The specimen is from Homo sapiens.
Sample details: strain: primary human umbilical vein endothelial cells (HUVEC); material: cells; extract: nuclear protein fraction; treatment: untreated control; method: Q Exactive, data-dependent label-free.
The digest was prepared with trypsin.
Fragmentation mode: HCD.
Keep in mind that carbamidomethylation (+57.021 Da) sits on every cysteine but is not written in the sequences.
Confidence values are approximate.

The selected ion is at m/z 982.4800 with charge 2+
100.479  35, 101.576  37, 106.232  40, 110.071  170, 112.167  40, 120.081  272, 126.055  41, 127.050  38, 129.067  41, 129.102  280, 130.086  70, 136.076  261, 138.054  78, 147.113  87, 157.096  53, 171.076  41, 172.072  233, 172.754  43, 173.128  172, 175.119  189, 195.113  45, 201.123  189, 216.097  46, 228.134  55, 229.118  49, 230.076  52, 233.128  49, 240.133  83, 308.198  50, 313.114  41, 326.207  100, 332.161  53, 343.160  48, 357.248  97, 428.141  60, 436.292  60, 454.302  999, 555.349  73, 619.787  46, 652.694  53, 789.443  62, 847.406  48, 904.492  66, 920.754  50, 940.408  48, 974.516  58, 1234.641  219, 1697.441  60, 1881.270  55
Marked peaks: 147.113 is y1 +K, 357.248 is y3 +PI, 454.302 is y4 +P, 555.349 is y5 +T, 789.443 is y7 +SF, 974.516 is y9 +AN, 1234.641 is y11 +PY, 172.072 is b2 +GN, 129.102 is y1-18, 130.086 is y1-17, 436.292 is y4-18, 195.113 is internal PP, 201.123 is internal ID-28, 216.097 is internal NT, 228.134 is internal NI, 229.118 is internal ID, 230.076 is internal DN, 308.198 is internal PPI, 332.161 is internal PYA, 343.160 is internal NID, 120.081 is imm F, 136.076 is imm Y
First choice: GNIDNNTPYANSFTPPIK isolated at M+1, probability 55% or GNIDNN[Deamidated]TPYANSFTPPIK, probability 20% or GNIDN[Deamidated]NTPYANSFTPPIK, probability 15%
Organism: Homo sapiens